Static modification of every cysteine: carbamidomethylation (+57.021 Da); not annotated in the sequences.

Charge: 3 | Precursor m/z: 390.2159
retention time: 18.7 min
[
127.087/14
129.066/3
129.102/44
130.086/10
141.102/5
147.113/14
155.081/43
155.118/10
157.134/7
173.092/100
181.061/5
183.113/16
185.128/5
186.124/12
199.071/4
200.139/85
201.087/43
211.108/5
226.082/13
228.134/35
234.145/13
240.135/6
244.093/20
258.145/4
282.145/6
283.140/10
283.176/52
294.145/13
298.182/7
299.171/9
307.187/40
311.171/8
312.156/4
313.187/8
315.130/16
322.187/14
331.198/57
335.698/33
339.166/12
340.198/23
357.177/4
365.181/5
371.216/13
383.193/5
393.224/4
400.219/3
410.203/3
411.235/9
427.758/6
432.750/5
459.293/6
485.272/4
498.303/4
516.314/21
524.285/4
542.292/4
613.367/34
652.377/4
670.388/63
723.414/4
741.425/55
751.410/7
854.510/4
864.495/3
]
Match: AENLAGPGKPSK, probability 0.99
PTMs: none; Formula: C50H85N15O17; Theoretical neutral mass: 1167.6248 Da; Error: +0.9 ppm; Matched intensity: 86%; Cleavages seen: 10 of 11; Order taken from the database: A1-E2
Interpreted peaks:
m/z 127.087: internal GP-CO
m/z 129.066: internal AG
m/z 129.102: y1-H2O
m/z 130.086: y1-NH3
m/z 147.113: y1
m/z 155.081: internal GP
m/z 157.134: internal LA-CO
m/z 173.092: a2
m/z 185.128: internal LA
m/z 186.124: internal GK
m/z 200.139: internal NL-CO
m/z 201.087: b2
m/z 226.082: internal EN-H2O
m/z 228.134: internal NL
m/z 234.145: y2
m/z 244.093: internal EN
m/z 283.140: internal AGPG
m/z 283.176: internal PGK
m/z 298.182: y6-H2O++
m/z 299.171: internal NLA
m/z 307.187: y6++
m/z 313.187: y3-H2O
m/z 315.130: b3
m/z 331.198: y3
m/z 335.698: y7++
m/z 339.166: internal ENL-H2O
m/z 340.198: internal GPGK
m/z 357.177: internal ENL
m/z 371.216: y8++
m/z 410.203: b4-H2O
m/z 427.758: y9++
m/z 459.293: y4
m/z 498.303: y5-H2O
m/z 516.314: y5
m/z 613.367: y6
m/z 652.377: y7-H2O
m/z 670.388: y7
m/z 723.414: y8-H2O
m/z 741.425: y8
m/z 854.510: y9

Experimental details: Sample source (organism): Homo sapiens. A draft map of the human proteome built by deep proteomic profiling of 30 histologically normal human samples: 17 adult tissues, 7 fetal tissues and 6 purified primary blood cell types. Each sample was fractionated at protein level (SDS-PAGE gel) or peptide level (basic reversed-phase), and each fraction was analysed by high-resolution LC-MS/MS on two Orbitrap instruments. Conditions of this sample: clinical group: histologically normal; time: adult; material: heart; extract: basic reversed-phase peptide fractionation; method: basic reversed-phase fractionation, LTQ Orbitrap Elite; fraction: 06. Fragmentation used: HCD.